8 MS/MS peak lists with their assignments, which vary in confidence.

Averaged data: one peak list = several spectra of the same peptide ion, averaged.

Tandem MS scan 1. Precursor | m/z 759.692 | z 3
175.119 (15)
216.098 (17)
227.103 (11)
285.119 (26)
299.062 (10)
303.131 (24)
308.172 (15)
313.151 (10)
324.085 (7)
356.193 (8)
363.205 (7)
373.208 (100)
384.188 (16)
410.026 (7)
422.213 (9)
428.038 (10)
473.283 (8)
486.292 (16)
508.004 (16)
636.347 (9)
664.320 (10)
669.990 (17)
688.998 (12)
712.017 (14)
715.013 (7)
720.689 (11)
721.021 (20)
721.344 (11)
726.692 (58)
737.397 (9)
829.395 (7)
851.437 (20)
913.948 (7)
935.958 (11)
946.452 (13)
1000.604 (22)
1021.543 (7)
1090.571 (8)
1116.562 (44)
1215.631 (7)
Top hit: FAYAARS[+79.9663]GASVGIDDMVIPEK (0.30); alternatively FAYAARSGAS[+79.9663]VGIDDMVIPEK (0.30); alternatively FAY[+79.9663]AARSGASVGIDDMVIPEK (0.30)
Taxon: Escherichia coli
What each peak is under the best match:
175.119 (15) (unknown)
216.098 (17) (int GAS)
227.103 (11) (unknown)
285.119 (26) (unknown)
299.062 (10) (unknown)
303.131 (24) (unknown)
308.172 (15) (unknown)
313.151 (10) (unknown)
324.085 (7) (unknown)
356.193 (8) (unknown)
363.205 (7) (unknown)
373.208 (100) (y3+)
384.188 (16) (unknown)
410.026 (7) (unknown)
422.213 (9) (unknown)
428.038 (10) (unknown)
473.283 (8) (unknown)
486.292 (16) (y4+)
508.004 (16) (unknown)
636.347 (9) (unknown)
664.320 (10) (unknown)
669.990 (17) (unknown)
688.998 (12) (unknown)
712.017 (14) (unknown)
715.013 (7) (unknown)
720.689 (11) (unknown)
721.021 (20) (unknown)
721.344 (11) (unknown)
726.692 (58) (unknown)
737.397 (9) (unknown)
829.395 (7) (unknown)
851.437 (20) (unknown)
913.948 (7) (unknown)
935.958 (11) (unknown)
946.452 (13) (y8+)
1000.604 (22) (unknown)
1021.543 (7) (unknown)
1090.571 (8) (unknown)
1116.562 (44) (y10+)
1215.631 (7) (y11+)

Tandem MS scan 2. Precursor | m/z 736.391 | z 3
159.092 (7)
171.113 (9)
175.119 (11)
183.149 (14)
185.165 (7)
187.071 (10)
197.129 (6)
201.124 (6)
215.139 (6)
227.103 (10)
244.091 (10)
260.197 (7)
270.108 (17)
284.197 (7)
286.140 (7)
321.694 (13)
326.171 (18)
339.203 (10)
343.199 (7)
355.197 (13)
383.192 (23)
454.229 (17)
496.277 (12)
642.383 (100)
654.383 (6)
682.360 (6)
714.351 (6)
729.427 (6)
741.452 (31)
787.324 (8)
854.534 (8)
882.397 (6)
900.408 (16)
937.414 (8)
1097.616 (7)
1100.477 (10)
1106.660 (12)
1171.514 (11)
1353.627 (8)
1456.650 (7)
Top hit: GEN[+0.9840]GWLEIPIDQLVPGDIIK (0.90)
Modified residues: deamidation on N3; Taxon: Escherichia coli
What each peak is:
159.092 (7) (immonium W)
171.113 (9) (unknown)
175.119 (11) (unknown)
183.149 (14) (unknown)
185.165 (7) (unknown)
187.071 (10) (b2+)
197.129 (6) (int VP)
201.124 (6) (unknown)
215.139 (6) (unknown)
227.103 (10) (unknown)
244.091 (10) (int DQ)
260.197 (7) (y2+)
270.108 (17) (int PGD)
284.197 (7) (unknown)
286.140 (7) (int GDI)
321.694 (13) (y6++)
326.171 (18) (int PID)
339.203 (10) (unknown)
343.199 (7) (unknown)
355.197 (13) (unknown)
383.192 (23) (int PGDI)
454.229 (17) (int PIDQ)
496.277 (12) (int PGDII)
642.383 (100) (y6+)
654.383 (6) (y12++)
682.360 (6) (unknown)
714.351 (6) (unknown)
729.427 (6) (unknown)
741.452 (31) (y7+)
787.324 (8) (b7+)
854.534 (8) (y8+)
882.397 (6) (b8-H2O+)
900.408 (16) (b8+)
937.414 (8) (unknown)
1097.616 (7) (y10+)
1100.477 (10) (unknown)
1106.660 (12) (unknown)
1171.514 (11) (unknown)
1353.627 (8) (b12+)
1456.650 (7) (unknown)

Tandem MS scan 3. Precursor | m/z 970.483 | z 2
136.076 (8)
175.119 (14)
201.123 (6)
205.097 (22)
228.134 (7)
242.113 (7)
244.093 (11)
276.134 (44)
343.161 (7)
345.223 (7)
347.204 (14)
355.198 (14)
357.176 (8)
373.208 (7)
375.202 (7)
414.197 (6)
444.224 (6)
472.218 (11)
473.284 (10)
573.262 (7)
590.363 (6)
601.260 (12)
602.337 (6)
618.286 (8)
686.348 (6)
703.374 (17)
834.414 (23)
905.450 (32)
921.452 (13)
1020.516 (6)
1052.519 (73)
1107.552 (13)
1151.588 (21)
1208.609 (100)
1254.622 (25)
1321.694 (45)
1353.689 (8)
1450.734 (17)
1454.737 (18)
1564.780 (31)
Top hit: FGAVN[+0.9840]ELGVFAMTEQGLR (0.99)
Modified residues: deamidation on N5; Taxon: Escherichia coli
What each peak is:
136.076 (8) (unknown)
175.119 (14) (y1+)
201.123 (6) (unknown)
205.097 (22) (b2+)
228.134 (7) (int GAV)
242.113 (7) (unknown)
244.093 (11) (unknown)
276.134 (44) (b3+)
343.161 (7) (int GAVN[+0.9840])
345.223 (7) (y3+)
347.204 (14) (a4+)
355.198 (14) (unknown)
357.176 (8) (unknown)
373.208 (7) (unknown)
375.202 (7) (b4+)
414.197 (6) (unknown)
444.224 (6) (unknown)
472.218 (11) (b5-H2O+)
473.284 (10) (y4+)
573.262 (7) (unknown)
590.363 (6) (unknown)
601.260 (12) (b6-H2O+)
602.337 (6) (unknown)
618.286 (8) (unknown)
686.348 (6) (y6-NH3+)
703.374 (17) (y6+)
834.414 (23) (y7+)
905.450 (32) (y8+)
921.452 (13) (unknown)
1020.516 (6) (unknown)
1052.519 (73) (y9+)
1107.552 (13) (unknown)
1151.588 (21) (y10+)
1208.609 (100) (y11+)
1254.622 (25) (unknown)
1321.694 (45) (y12+)
1353.689 (8) (unknown)
1450.734 (17) (y13+)
1454.737 (18) (unknown)
1564.780 (31) (unknown)

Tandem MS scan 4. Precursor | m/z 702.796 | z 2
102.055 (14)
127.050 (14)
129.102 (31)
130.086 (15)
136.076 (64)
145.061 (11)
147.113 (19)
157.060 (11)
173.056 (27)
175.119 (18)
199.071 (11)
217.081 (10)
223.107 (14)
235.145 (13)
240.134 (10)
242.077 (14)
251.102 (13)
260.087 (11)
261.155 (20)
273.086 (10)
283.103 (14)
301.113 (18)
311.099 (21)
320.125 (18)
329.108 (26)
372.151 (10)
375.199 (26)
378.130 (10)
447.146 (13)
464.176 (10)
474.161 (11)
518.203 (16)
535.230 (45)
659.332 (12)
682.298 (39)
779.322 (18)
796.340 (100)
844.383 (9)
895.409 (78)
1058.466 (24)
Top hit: GDSSYVNFC[+57.0215]NGGK (0.99)
Modified residues: carbamidomethylation on C9; Taxon: Escherichia coli
What each peak is:
102.055 (14) (unknown)
127.050 (14) (unknown)
129.102 (31) (y1-H2O+)
130.086 (15) (y1-NH3+)
136.076 (64) (immonium Y)
145.061 (11) (a2+)
147.113 (19) (y1+)
157.060 (11) (unknown)
173.056 (27) (b2+)
175.119 (18) (unknown)
199.071 (11) (unknown)
217.081 (10) (unknown)
223.107 (14) (int SY-CO)
235.145 (13) (unknown)
240.134 (10) (unknown)
242.077 (14) (b3-H2O+)
251.102 (13) (int SY)
260.087 (11) (b3+)
261.155 (20) (y3+)
273.086 (10) (unknown)
283.103 (14) (unknown)
301.113 (18) (unknown)
311.099 (21) (unknown)
320.125 (18) (unknown)
329.108 (26) (b4-H2O+)
372.151 (10) (unknown)
375.199 (26) (y4+)
378.130 (10) (unknown)
447.146 (13) (unknown)
464.176 (10) (unknown)
474.161 (11) (unknown)
518.203 (16) (y5-NH3+)
535.230 (45) (y5+)
659.332 (12) (unknown)
682.298 (39) (y6+)
779.322 (18) (unknown)
796.340 (100) (y7+)
844.383 (9) (unknown)
895.409 (78) (y8+)
1058.466 (24) (y9+)

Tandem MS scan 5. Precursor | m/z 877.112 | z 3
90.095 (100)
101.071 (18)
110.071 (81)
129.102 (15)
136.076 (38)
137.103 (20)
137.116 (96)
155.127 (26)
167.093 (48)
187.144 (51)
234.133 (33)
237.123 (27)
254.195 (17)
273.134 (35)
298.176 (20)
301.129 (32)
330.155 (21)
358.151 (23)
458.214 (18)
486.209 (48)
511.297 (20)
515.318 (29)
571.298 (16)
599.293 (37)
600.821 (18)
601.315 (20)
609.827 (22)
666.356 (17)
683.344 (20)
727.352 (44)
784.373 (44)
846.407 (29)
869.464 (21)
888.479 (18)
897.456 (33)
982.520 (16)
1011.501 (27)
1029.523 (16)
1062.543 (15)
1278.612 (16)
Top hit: ETTGAVSVKTITYTDSSGAASSPTAVK (0.60)
What each peak is:
90.095 (100) (unknown)
101.071 (18) (unknown)
110.071 (81) (unknown)
129.102 (15) (y1-H2O+)
136.076 (38) (immonium Y)
137.103 (20) (unknown)
137.116 (96) (unknown)
155.127 (26) (unknown)
167.093 (48) (unknown)
187.144 (51) (unknown)
234.133 (33) (unknown)
237.123 (27) (unknown)
254.195 (17) (unknown)
273.134 (35) (unknown)
298.176 (20) (unknown)
301.129 (32) (unknown)
330.155 (21) (unknown)
358.151 (23) (unknown)
458.214 (18) (unknown)
486.209 (48) (unknown)
511.297 (20) (unknown)
515.318 (29) (y5+)
571.298 (16) (unknown)
599.293 (37) (unknown)
600.821 (18) (unknown)
601.315 (20) (unknown)
609.827 (22) (unknown)
666.356 (17) (unknown)
683.344 (20) (unknown)
727.352 (44) (unknown)
784.373 (44) (unknown)
846.407 (29) (unknown)
869.464 (21) (unknown)
888.479 (18) (y10+)
897.456 (33) (unknown)
982.520 (16) (unknown)
1011.501 (27) (unknown)
1029.523 (16) (unknown)
1062.543 (15) (y12+)
1278.612 (16) (y14+)

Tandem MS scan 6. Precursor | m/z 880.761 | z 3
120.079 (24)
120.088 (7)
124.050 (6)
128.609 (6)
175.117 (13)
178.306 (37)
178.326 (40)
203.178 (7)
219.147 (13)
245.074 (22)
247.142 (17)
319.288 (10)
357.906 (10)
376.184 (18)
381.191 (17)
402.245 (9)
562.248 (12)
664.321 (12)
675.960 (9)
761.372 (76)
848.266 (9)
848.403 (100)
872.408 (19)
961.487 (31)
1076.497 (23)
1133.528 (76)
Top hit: FVEADGGTLFLDEIGDISPMMQVR (0.90)
Modified residues: none; Taxon: Escherichia coli
What each peak is:
120.079 (24) (immonium F)
120.088 (7) (unknown)
124.050 (6) (unknown)
128.609 (6) (unknown)
175.117 (13) (y1+)
178.306 (37) (unknown)
178.326 (40) (unknown)
203.178 (7) (unknown)
219.147 (13) (a2+)
245.074 (22) (int DE)
247.142 (17) (b2+)
319.288 (10) (unknown)
357.906 (10) (unknown)
376.184 (18) (b3+)
381.191 (17) (y6++)
402.245 (9) (y3+)
562.248 (12) (b5+)
664.321 (12) (y5+)
675.960 (9) (unknown)
761.372 (76) (y6+)
848.266 (9) (unknown)
848.403 (100) (y7+)
872.408 (19) (b9-H2O+)
961.487 (31) (y8+)
1076.497 (23) (y9+)
1133.528 (76) (y10+)

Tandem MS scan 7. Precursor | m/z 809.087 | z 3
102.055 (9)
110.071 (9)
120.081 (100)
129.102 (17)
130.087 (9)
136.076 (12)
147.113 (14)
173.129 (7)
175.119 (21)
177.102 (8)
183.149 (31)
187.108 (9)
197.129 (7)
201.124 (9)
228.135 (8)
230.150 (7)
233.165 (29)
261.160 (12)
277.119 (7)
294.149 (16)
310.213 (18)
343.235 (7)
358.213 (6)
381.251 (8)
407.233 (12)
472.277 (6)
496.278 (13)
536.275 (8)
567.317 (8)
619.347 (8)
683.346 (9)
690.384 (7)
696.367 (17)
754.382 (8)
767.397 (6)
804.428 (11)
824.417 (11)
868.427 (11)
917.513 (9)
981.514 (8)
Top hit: FLPIVADAEAGFGGVLNAFELM[+15.9949]K (0.90)
Modified residues: oxidation on M22; Taxon: Escherichia coli
What each peak is:
102.055 (9) (immonium E)
110.071 (9) (unknown)
120.081 (100) (immonium F)
129.102 (17) (y1-H2O+)
130.087 (9) (y1-NH3+)
136.076 (12) (unknown)
147.113 (14) (y1+)
173.129 (7) (unknown)
175.119 (21) (unknown)
177.102 (8) (unknown)
183.149 (31) (unknown)
187.108 (9) (unknown)
197.129 (7) (unknown)
201.124 (9) (unknown)
228.135 (8) (int LN)
230.150 (7) (y2-CH4SO+)
233.165 (29) (a2+)
261.160 (12) (b2+)
277.119 (7) (y2-NH3+)
294.149 (16) (y2+)
310.213 (18) (int PIV)
343.235 (7) (y3-CH4SO+)
358.213 (6) (b3+)
381.251 (8) (int PIVA)
407.233 (12) (y3+)
472.277 (6) (y4-CH4SO+)
496.278 (13) (int PIVAD)
536.275 (8) (y4+)
567.317 (8) (int PIVADA)
619.347 (8) (y5-CH4SO+)
683.346 (9) (y5+)
690.384 (7) (y6-CH4SO+)
696.367 (17) (unknown)
754.382 (8) (y6+)
767.397 (6) (unknown)
804.428 (11) (y7-CH4SO+)
824.417 (11) (unknown)
868.427 (11) (y7+)
917.513 (9) (y8-CH4SO+)
981.514 (8) (y8+)

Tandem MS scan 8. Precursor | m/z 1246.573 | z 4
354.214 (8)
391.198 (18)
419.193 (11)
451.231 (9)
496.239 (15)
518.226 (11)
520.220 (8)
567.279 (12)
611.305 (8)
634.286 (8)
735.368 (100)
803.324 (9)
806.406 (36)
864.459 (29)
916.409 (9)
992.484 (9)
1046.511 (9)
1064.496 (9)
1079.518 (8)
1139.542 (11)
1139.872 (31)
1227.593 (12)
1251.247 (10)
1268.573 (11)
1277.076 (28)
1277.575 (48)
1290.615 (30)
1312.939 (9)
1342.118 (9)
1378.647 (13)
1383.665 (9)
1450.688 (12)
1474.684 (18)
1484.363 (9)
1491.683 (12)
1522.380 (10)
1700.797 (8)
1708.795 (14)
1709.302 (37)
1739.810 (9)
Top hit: GFDVN[+0.9840]TGELLWAFDPGAKDPN[+0.9840]AIPSDEHTFTFNSPNSWAPAAYDAK (0.50); alternatively GFDVNTGELLWAFDPGAKDPN[+0.9840]AIPSDEHTFTFN[+0.9840]SPNSWAPAAYDAK (0.30); alternatively GFDVN[+0.9840]TGELLWAFDPGAKDPNAIPSDEHTFTFN[+0.9840]SPNSWAPAAYDAK (0.05)
Taxon: Escherichia coli
What each peak is under the best match:
354.214 (8) (int PGAK)
391.198 (18) (a4+)
419.193 (11) (b4+)
451.231 (9) (unknown)
496.239 (15) (y4+)
518.226 (11) (int PAAYD)
520.220 (8) (int WAFD)
567.279 (12) (y5+)
611.305 (8) (unknown)
634.286 (8) (unknown)
735.368 (100) (y7+)
803.324 (9) (b8-H2O+)
806.406 (36) (y8+)
864.459 (29) (unknown)
916.409 (9) (b9-H2O+)
992.484 (9) (y9+)
1046.511 (9) (unknown)
1064.496 (9) (unknown)
1079.518 (8) (y10+)
1139.542 (11) (unknown)
1139.872 (31) (y32+++)
1227.593 (12) (unknown)
1251.247 (10) (unknown)
1268.573 (11) (y23-NH3++)
1277.076 (28) (y23++)
1277.575 (48) (y23++ iso1)
1290.615 (30) (y12+)
1312.939 (9) (y36+++)
1342.118 (9) (unknown)
1378.647 (13) (unknown)
1383.665 (9) (unknown)
1450.688 (12) (unknown)
1474.684 (18) (unknown)
1484.363 (9) (unknown)
1491.683 (12) (y14+)
1522.380 (10) (y42+++)
1700.797 (8) (y32-NH3++)
1708.795 (14) (unknown)
1709.302 (37) (y32++)
1739.810 (9) (y16+)

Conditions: Origin (species): Escherichia coli. MS2 fragmentation method: HCD.